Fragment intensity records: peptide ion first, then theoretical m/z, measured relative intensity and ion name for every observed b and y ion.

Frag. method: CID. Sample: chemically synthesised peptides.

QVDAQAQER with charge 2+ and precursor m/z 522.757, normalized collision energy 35
175.119,0.103 "y1"
228.134,0.057 "b2"
252.132,0.011 "y4²⁺"
304.162,0.320 "y2"
316.162,0.027 "y5²⁺"
343.161,0.067 "b3"
351.680,0.077 "y6²⁺"
409.194,0.130 "y7²⁺"
414.198,0.331 "b4"
432.220,0.316 "y3"
458.728,0.415 "y8²⁺"
503.257,1.000 "y4"
542.257,0.087 "b5"
613.294,0.093 "b6"
631.316,0.461 "y5"
702.353,0.180 "y6"
741.353,0.038 "b7"
817.380,0.253 "y7"
870.395,0.052 "b8"
916.448,0.049 "y8"

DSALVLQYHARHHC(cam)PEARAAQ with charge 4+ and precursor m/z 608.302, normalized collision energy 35
203.066,0.226 "b2"
218.114,0.011 "y2"
223.130,0.012 "y4²⁺"
274.103,0.681 "b3"
289.151,0.019 "y3"
323.169,0.024 "y6²⁺"
347.163,0.119 "y9³⁺"
371.696,0.472 "y7²⁺"
387.187,0.716 "b4"
444.883,0.081 "y11³⁺"
445.252,0.053 "y4"
451.711,0.312 "y8²⁺"
464.577,0.063 "b12³⁺"
468.562,0.391 "y12³⁺"
486.256,0.696 "b5"
510.264,0.067 "b13³⁺"
514.248,0.272 "y13³⁺"
514.264,0.272 "b9²⁺"
516.289,0.220 "y5"
520.241,0.219 "y9²⁺"
549.783,0.085 "b10²⁺"
568.603,0.624 "y14³⁺"
599.340,1.000 "b6"
611.289,0.063 "y15³⁺"
627.833,0.045 "b11²⁺"
638.972,0.141 "b16³⁺"
645.331,0.110 "y6"
648.983,0.234 "y16³⁺"
662.651,0.102 "b17³⁺"
666.821,0.096 "y11²⁺"
696.363,0.217 "b12²⁺"
702.339,0.202 "y12²⁺"
714.685,0.301 "b18³⁺"
727.398,0.116 "b7"
738.364,0.296 "b19³⁺"
742.384,0.820 "y7"
762.043,0.469 "b20³⁺"
764.892,0.271 "b13²⁺"
770.869,0.104 "y13²⁺"
772.391,0.242 "y20³⁺"
844.907,0.639 "b14²⁺"
852.400,0.096 "y14²⁺"
890.462,0.025 "b8"
893.434,0.021 "b15²⁺"
902.415,0.097 "y8"
916.430,0.036 "y15²⁺"
993.474,0.006 "b17²⁺"
1022.506,0.003 "y17²⁺"
1027.521,0.027 "b9"
1039.474,0.031 "y9"
1071.524,0.061 "b18²⁺"
1098.558,0.005 "b10"
1142.561,0.007 "b20²⁺"
1176.533,0.005 "y10"

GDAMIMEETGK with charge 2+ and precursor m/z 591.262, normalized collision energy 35
173.056,0.004 "b2"
204.134,0.041 "y2"
244.093,0.099 "b3"
282.137,0.030 "y5²⁺"
305.182,0.079 "y3"
375.133,0.139 "b4"
404.199,0.003 "y7²⁺"
434.225,0.139 "y4"
488.217,0.548 "b5"
505.238,0.095 "y9²⁺"
562.752,0.004 "y10²⁺"
563.267,0.231 "y5"
619.258,0.156 "b6"
694.308,1.000 "y6"
748.300,0.112 "b7"
807.392,0.597 "y7"
877.343,0.091 "b8"
938.432,0.154 "y8"
978.391,0.116 "b9"
1009.469,0.030 "y9"
1035.412,0.033 "b10"

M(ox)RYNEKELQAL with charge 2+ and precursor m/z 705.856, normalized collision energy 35
203.139,0.005 "y2"
304.144,0.083 "b2"
331.198,0.096 "y3"
351.213,0.016 "y6²⁺"
355.650,0.005 "b5²⁺"
444.282,0.089 "y4"
467.207,0.106 "b3"
484.219,0.124 "b7²⁺"
540.761,0.170 "b8²⁺"
554.288,0.019 "y9²⁺"
573.324,0.228 "y5"
581.250,0.265 "b4"
604.790,0.610 "b9²⁺"
632.338,0.136 "y10²⁺"
640.309,1.000 "b10²⁺"
710.293,0.340 "b5"
830.462,0.035 "y7"
838.388,0.363 "b6"
944.505,0.029 "y8"
967.430,0.396 "b7"
1080.514,0.476 "b8"
1107.568,0.075 "y9"
1208.573,0.021 "b9"
1263.669,0.006 "y10"

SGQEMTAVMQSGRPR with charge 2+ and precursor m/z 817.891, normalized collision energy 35
272.172,0.249 "y2"
273.119,0.038 "b3"
402.162,0.294 "b4"
416.216,0.112 "y7²⁺"
428.273,0.115 "y3"
485.294,0.194 "y4"
501.269,0.203 "y9²⁺"
533.202,0.096 "b5"
551.793,0.128 "y10²⁺"
572.326,0.343 "y5"
617.313,0.795 "y11²⁺"
634.250,0.159 "b6"
682.308,0.237 "b13²⁺"
700.385,0.219 "y6"
705.287,0.195 "b7"
745.864,0.244 "y13²⁺"
774.375,1.000 "y14²⁺"
804.356,0.215 "b8"
831.425,0.290 "y7"
930.494,0.227 "y8"
935.396,0.057 "b9"
1001.531,0.215 "y9"
1063.455,0.101 "b10"
1102.579,0.152 "y10"
1150.487,0.064 "b11"
1207.508,0.056 "b12"
1233.619,0.101 "y11"
1362.662,0.041 "y12"
1363.609,0.463 "b13"
1460.662,0.355 "b14"

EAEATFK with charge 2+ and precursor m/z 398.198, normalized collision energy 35
147.113,0.511 "y1"
201.087,0.185 "b2"
294.181,1.000 "y2"
298.158,0.111 "y5²⁺"
330.130,0.077 "b3"
395.229,0.007 "y3"
466.266,0.984 "y4"
502.214,0.042 "b5"
595.309,0.179 "y5"
649.283,0.352 "b6"
666.346,0.060 "y6"

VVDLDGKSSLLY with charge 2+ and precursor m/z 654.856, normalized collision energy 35
199.144,0.064 "b2"
295.165,0.239 "y2"
314.171,0.250 "b3"
364.203,0.001 "b7²⁺"
384.219,0.004 "y7²⁺"
408.249,0.039 "y3"
427.255,0.128 "b4"
451.235,0.007 "b9²⁺"
495.281,0.024 "y4"
498.274,0.008 "y9²⁺"
507.777,0.224 "b10²⁺"
542.282,0.375 "b5"
555.787,0.431 "y10²⁺"
564.319,1.000 "b11²⁺"
582.313,0.053 "y5"
599.304,0.154 "b6"
605.322,0.045 "y11²⁺"
710.408,0.026 "y6"
727.398,0.099 "b7"
767.430,0.281 "y7"
814.430,0.059 "b8"
882.457,0.465 "y8"
901.463,0.080 "b9"
995.541,0.108 "y9"
1014.547,0.843 "b10"
1110.568,0.448 "y10"
1127.631,0.595 "b11"
1209.636,0.007 "y11"

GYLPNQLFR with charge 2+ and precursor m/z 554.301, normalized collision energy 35
175.119,0.013 "y1"
221.092,0.179 "b2"
322.187,0.059 "y2"
334.176,0.300 "b3"
339.190,0.002 "y5²⁺"
387.716,0.464 "y6²⁺"
431.229,0.008 "b4"
435.271,0.020 "y3"
444.259,0.504 "y7²⁺"
525.790,0.002 "y8²⁺"
545.272,0.027 "b5"
563.330,0.009 "y4"
673.330,0.013 "b6"
677.373,0.023 "y5"
774.426,1.000 "y6"
786.414,0.032 "b7"
887.510,0.069 "y7"
933.483,0.024 "b8"

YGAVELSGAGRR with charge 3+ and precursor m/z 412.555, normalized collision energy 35
166.114,0.001 "y2²⁺"
175.119,0.012 "y1"
221.092,0.265 "b2"
230.143,0.003 "y4²⁺"
258.654,0.015 "y5²⁺"
292.129,0.167 "b3"
302.170,0.038 "y6²⁺"
331.220,0.002 "y2"
358.712,0.185 "y7²⁺"
388.242,0.012 "y3"
391.198,0.046 "b4"
423.233,0.481 "y8²⁺"
459.279,0.003 "y4"
472.767,0.543 "y9²⁺"
508.286,0.860 "y10²⁺"
516.300,0.004 "y5"
520.240,0.014 "b5"
531.272,0.012 "b11²⁺"
536.797,1.000 "y11²⁺"
603.332,0.003 "y6"
633.324,0.003 "b6"
716.416,0.003 "y7"
720.356,0.001 "b7"
777.378,0.001 "b8"
845.459,0.001 "y8"
905.436,0.001 "b10"

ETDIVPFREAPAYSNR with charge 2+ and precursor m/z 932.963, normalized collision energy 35
289.162,0.002 "y2"
346.124,0.006 "b3"
376.194,0.009 "y3"
454.217,0.002 "y8²⁺"
459.209,0.009 "b4"
479.753,0.001 "b8²⁺"
532.268,0.006 "y9²⁺"
539.257,0.008 "y4"
544.275,0.001 "b9²⁺"
558.277,0.008 "b5"
610.294,0.006 "y5"
628.320,0.002 "b11²⁺"
654.328,0.090 "y11²⁺"
655.330,0.018 "b6"
663.838,0.001 "b12²⁺"
703.862,0.029 "y12²⁺"
707.347,0.049 "y6"
745.370,0.004 "b13²⁺"
760.404,1.000 "y13²⁺"
778.384,0.088 "y7"
802.398,0.005 "b7"
817.918,0.057 "y14²⁺"
845.907,0.006 "b15²⁺"
868.442,0.211 "y15²⁺"
907.427,0.058 "y8"
958.499,0.012 "b8"
1063.528,0.004 "y9"
1087.542,0.040 "b9"
1158.579,0.027 "b10"
1210.596,0.001 "y10"
1255.632,0.002 "b11"
1307.649,0.007 "y11"
1326.669,0.009 "b12"
1406.718,0.001 "y12"
1489.732,0.013 "b13"
1576.764,0.004 "b14"
1690.807,0.017 "b15"
1735.876,0.001 "y15"

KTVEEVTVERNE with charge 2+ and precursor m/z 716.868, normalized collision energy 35
230.150,0.046 "b2"
262.103,0.023 "y2"
329.218,0.040 "b3"
374.185,0.146 "y6²⁺"
394.213,0.024 "b7²⁺"
418.204,0.264 "y3"
458.261,0.155 "b4"
488.241,0.207 "y8²⁺"
508.269,0.059 "b9²⁺"
547.247,0.373 "y4"
586.320,0.322 "b10²⁺"
587.304,0.237 "b5"
602.296,0.112 "y10²⁺"
643.341,1.000 "b11²⁺"
646.315,0.337 "y5"
652.820,0.374 "y11²⁺"
686.372,0.359 "b6"
747.363,0.788 "y6"
787.420,0.132 "b7"
846.432,0.598 "y7"
886.488,0.195 "b8"
975.474,0.530 "y8"
1015.531,0.137 "b9"
1104.517,0.412 "y9"
1171.632,0.055 "b10"
1203.585,0.453 "y10"
1285.675,0.037 "b11"
1304.633,0.644 "y11"

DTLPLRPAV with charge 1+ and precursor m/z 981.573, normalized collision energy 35
286.176,0.003 "y3"
330.166,0.001 "b3"
427.219,0.005 "b4"
442.277,0.008 "y4"
540.303,0.004 "b5"
555.361,0.002 "y5"
652.414,0.062 "y6"
696.404,0.149 "b6"
765.498,0.039 "y7"
793.457,0.004 "b7"
864.494,0.041 "b8"
866.546,1.000 "y8"